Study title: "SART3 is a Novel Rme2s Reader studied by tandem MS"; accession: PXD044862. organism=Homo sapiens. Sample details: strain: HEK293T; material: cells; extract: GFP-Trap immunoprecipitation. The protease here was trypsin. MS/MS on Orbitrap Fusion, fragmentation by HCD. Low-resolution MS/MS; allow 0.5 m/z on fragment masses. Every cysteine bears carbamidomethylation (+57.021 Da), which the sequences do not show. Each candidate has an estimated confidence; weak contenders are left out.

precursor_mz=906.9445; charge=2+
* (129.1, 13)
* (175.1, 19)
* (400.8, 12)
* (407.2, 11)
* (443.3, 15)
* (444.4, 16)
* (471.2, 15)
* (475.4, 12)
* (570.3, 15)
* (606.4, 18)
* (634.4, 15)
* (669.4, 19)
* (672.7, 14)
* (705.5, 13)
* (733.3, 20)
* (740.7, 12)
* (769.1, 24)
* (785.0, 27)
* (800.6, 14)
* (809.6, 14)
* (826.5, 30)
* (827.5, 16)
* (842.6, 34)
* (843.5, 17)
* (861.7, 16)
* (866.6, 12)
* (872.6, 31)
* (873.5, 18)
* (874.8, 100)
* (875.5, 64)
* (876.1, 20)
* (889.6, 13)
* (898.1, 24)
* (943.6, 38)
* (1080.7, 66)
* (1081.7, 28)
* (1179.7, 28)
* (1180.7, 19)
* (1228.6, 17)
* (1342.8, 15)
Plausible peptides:
#1 M[Oxidation]EGHYVHAGNIIATQR (prob. 99%)
Modified residues: oxidation on M1 | Molecular formula: C77H121N25O24S | Calculated monoisotopic mass: 1811.8737 Da | Intensity explained: 46% | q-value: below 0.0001 | From protein: Large ribosomal subunit protein bL27m (MRPL27, Q9P0M9) | Residues: 56-71 | Observed mass: 1811.874 Da | Order not shown by the fragments: M1-E2, G9-I12, A13-Q15
Fragment assignments: 175.1 y1, 443.3 a4, 471.2 b4, 475.4 y4, 606.4 a5, 634.4 b5, 705.5 a6 or b13 2+, 733.3 b6, 740.7 y13 2+, 769.1 y14 2+, 872.6 y8, 873.5 y8 isotope, 898.1 parent-H2O 2+, 943.6 y9, 1080.7 y10, 1081.7 y10 isotope, 1179.7 y11, 1180.7 y11 isotope, 1342.8 y12